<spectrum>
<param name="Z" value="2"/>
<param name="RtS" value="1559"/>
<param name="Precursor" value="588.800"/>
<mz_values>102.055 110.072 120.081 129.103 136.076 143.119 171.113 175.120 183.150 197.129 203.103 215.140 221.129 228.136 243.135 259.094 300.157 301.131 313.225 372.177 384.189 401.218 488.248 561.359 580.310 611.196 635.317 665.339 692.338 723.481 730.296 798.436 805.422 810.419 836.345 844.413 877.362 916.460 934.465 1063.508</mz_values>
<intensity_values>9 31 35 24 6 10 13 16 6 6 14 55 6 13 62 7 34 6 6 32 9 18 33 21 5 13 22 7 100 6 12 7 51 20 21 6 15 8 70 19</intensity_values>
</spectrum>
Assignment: LEELGFSPER
Estimated confidence: 0.99
Competing matches: none found
Mods: none | Calculated monoisotopic mass: 1175.5823 Da | Explained intensity: 71% | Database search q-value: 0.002 | Protein: Heterodisulfide reductase subunit F (GFC01_12495, A0A6N7IV98) | Residues: 225-234 | Measured neutral mass: 1175.585 Da | Residues whose order the peaks leave open: P8-E9
Labelled peaks: y6 692.338, y8 934.465, b2 243.135, a2 215.140, y7 805.422, Imm-F 120.081, internal ELG 300.157, y4 488.248, b3 372.177, y5 635.317, y9 1063.508, y3 401.218, y1 175.120, internal LG 171.113, internal LG-28 143.119, Imm-E 102.055, y3-17 384.189, y8-18 916.460, internal EE 259.094

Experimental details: The biological source of the sample is Desulfofundulus sp. TPOSR. Experimental condition: strain: TPOSR (DSM 110707); genome: GCF_011393055.1; material: cells; treatment: lactate (20 mM) as electron donor; time: mid-exponential phase. Digestion enzyme: trypsin. Note that the data were acquired on Orbitrap Exploris 480 with HCD fragmentation.